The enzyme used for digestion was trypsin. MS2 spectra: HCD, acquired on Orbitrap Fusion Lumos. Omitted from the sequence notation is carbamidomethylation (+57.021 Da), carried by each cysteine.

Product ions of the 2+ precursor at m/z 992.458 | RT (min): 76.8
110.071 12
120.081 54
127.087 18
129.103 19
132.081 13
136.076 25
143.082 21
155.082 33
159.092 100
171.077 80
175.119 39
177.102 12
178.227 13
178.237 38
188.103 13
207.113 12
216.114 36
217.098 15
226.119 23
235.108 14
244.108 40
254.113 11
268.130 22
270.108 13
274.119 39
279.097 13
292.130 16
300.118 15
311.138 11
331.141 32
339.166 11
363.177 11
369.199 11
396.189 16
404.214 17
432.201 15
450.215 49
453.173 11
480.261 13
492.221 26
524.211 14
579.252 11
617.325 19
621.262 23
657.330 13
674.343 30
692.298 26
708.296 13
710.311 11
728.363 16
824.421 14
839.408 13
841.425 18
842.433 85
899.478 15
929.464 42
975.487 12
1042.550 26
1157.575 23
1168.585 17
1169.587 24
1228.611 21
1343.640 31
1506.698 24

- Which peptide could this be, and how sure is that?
  FSGWYDADLSPAGHEEAK[Label:2H(4)]
Confidence: secure, 99%
Could also be: none in contention

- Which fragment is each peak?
  y4 480.261, y5 +H 617.325, y6 +G 674.343, y8 +PA 842.433, y9 +S 929.464, y10 +L 1042.550, y11 +D 1157.575, y12 +A 1228.611, y13 +D 1343.640, y14 +Y 1506.698, b2 +FS 235.108, b3 +G 292.130, y8-H2O 824.421, b2-H2O 217.098, b3-H2O 274.119, a2 207.113, int. GW-CO 216.114, int. PAG 226.119, int. GW 244.108, int. YD 279.097, int. SGW 331.141, int. PAGH 363.177, int. GHEE 453.173, int. PAGHE 492.221, int. PAGHEE 621.262, immonium H 110.071, immonium F 120.081, immonium Y 136.076, immonium W 159.092

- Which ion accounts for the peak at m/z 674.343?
  m/z 674.343 is assigned as y6, that is, the last 6 residues (GHEEAK), charge 1+.

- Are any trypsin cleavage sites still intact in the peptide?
  Missed sites: 0.